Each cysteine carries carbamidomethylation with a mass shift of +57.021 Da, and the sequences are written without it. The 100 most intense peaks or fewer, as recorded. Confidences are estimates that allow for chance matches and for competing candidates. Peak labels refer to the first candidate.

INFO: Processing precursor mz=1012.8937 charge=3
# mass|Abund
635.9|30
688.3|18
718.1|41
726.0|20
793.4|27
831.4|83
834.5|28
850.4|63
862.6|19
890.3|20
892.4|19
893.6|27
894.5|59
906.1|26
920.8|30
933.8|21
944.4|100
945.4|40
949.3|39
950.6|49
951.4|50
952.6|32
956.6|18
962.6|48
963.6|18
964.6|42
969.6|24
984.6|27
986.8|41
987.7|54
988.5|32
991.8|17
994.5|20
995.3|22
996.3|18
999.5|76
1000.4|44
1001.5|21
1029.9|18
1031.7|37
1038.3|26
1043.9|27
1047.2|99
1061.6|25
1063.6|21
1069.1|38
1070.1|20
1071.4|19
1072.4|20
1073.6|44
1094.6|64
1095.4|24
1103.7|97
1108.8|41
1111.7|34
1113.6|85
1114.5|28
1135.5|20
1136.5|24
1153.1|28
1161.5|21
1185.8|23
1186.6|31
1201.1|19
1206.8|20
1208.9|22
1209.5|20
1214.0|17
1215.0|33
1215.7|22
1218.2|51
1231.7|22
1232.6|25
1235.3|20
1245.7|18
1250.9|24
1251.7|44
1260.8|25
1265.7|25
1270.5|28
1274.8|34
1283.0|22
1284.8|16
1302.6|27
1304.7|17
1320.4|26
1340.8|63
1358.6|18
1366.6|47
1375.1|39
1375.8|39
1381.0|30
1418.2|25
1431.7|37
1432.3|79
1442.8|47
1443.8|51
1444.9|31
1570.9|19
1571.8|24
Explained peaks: y9 = 999.5, y10 +N = 1113.6, y20++ = 1047.2, y21++ +I = 1103.7, y22++ +V = 1153.1, b8 = 831.4, b9 +I = 944.4, b18++ = 906.1, b19++ +L = 962.6, b27++ = 1375.1, b28++ +L = 1432.3, b9 iso1 = 945.4, y9 iso1 = 1000.4, y10 iso1 = 1114.5
Putative IDs:
1. AFAEALEVIPITLAENAGLNPIATVTELR - 90%
Theoretical neutral mass: 3035.6543 Da; Cleavages seen: 8 of 28; Residues the ladder does not order: A1-E7, P10-G18, P21-E27

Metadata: Biological source: Magallana gigas. Recorded for this sample: material: gill mitochondria; extract: phosphoprotein-enriched mitochondrial proteins. The protein sample was treated with trypsin for digestion. Low-resolution MS/MS; allow 0.5 m/z on fragment masses.